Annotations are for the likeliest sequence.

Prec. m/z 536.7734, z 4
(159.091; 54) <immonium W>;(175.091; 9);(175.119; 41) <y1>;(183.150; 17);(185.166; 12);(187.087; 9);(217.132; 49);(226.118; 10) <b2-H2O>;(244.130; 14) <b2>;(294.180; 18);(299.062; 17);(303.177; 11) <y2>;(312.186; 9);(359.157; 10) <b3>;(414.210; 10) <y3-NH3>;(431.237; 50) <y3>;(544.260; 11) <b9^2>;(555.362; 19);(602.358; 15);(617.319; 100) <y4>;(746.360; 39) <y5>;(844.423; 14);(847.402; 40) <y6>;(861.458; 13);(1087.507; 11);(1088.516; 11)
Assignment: DKDTEKQEIPLTEWQQR (confidence 99%)
Formula: C92H146N26O33 | Calculated monoisotopic mass: 2143.0546 Da | Share of listed intensity explained: 64% | Protein: Cell division protein DivIB (divIB, A0AAX1K0R0) | Protein positions: 4-20 | Observed mass: 2143.064 Da | Order not shown by the fragments: D1-K2, T4-I9, P10-L11

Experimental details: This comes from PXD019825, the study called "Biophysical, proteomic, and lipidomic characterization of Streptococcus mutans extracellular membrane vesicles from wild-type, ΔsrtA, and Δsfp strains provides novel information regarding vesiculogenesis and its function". Taxon: Streptococcus mutans serotype C. Conditions of this sample: material: cytoplasmic membrane; medium: Terleckyj defined medium; genotype: srtA deletion. The enzyme used for digestion was trypsin. Note that the instrument was Q Exactive HF.